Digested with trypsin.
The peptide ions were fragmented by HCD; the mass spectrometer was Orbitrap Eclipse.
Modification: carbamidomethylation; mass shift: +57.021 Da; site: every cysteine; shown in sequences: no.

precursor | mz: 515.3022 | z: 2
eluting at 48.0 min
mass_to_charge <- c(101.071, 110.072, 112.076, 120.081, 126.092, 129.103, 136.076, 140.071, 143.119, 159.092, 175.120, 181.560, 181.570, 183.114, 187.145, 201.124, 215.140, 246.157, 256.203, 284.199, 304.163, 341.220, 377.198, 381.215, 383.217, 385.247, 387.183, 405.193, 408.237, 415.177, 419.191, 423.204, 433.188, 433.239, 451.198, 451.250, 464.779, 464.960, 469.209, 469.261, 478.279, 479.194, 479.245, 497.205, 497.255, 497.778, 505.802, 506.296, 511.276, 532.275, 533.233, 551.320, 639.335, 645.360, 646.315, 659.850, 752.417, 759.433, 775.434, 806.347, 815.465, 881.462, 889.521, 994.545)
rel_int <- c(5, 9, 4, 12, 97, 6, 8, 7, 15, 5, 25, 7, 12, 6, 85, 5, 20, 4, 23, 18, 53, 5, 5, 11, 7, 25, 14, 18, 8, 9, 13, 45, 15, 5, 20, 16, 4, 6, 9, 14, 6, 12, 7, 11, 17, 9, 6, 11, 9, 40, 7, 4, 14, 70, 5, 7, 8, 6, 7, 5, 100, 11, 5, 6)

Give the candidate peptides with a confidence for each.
{"TLK[+42.0106]ILDER": "99%"}

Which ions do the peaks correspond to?
175.120 (y1), 304.163 (y2), 419.191 (y3), 532.275 (y4), 645.360 (y5), 815.465 (y6), 408.237 (y6++), 464.779 (y7++), 215.140 (b2), 385.247 (b3), 187.145 (a2), 506.296 (precursor-H2O++), 256.203 (int LK[+42.0106]-CO), 284.199 (int LK[+42.0106]), 126.092 (imm K(ac)-NH3), 143.119 (imm K(ac))

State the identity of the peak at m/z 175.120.
Peak at m/z 175.120, assigned y1: the last residue (R), charge 1+.

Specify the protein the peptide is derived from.
Protein MLP1 (MLP1, Q02455), residues 144 to 151.